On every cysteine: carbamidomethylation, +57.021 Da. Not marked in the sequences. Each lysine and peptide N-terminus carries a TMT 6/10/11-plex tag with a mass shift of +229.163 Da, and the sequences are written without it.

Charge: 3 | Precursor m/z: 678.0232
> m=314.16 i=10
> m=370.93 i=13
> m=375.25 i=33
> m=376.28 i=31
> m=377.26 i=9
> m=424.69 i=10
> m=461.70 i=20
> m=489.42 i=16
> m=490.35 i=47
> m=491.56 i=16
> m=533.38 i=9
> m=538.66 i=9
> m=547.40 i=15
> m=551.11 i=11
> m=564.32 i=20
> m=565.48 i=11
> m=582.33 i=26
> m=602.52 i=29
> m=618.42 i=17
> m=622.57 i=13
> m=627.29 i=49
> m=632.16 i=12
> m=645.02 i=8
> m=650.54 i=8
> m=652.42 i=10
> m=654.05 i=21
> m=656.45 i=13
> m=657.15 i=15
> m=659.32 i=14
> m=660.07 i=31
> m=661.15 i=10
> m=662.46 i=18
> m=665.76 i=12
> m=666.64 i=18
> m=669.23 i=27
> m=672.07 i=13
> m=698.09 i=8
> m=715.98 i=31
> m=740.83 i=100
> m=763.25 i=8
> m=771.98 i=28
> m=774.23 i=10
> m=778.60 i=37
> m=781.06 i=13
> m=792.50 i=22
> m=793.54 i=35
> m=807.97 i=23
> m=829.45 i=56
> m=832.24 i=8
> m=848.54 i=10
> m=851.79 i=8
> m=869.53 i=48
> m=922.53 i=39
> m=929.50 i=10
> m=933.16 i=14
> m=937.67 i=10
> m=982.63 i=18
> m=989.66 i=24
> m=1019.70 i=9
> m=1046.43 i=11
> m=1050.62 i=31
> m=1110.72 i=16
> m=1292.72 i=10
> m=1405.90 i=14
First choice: FSSELEQIELHN(deam)SIR (very strong)
Formula: C86[13C]4H143N22[15N]O30
Precursor mass error: +0.1 ppm
Matched intensity: 41%
Backbone bonds with an ion: 9 of 14
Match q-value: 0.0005
From protein: Translation machinery-associated protein 16 (TMA16, Q96EY4)
Residues: 85-99
Precursor neutral mass: 2031.048 Da
Annotation: y6^2 or y9^3 at 370.93, y3 at 375.25, y4 at 490.35, b3-H2O at 533.38, b8^2 at 582.33, y5 at 627.29, a4 at 652.42, b4-H2O at 662.46, parent-H2O^3 at 672.07, b11-H2O^2 at 763.25, b11^2 at 771.98, b5 at 793.54, b12^2 at 829.45, y7 at 869.53, b6 at 922.53, b14^2 at 929.50, y8 at 982.63, b7 at 1050.62, y9 at 1110.72, b9 at 1292.72, b10 at 1405.90

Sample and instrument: Species of origin: Homo sapiens. Proteolytic enzyme: trypsin. Spectra from Orbitrap Fusion Lumos, fragmentation method CID. Fragments were measured at unit resolution, so match them within 0.5 m/z.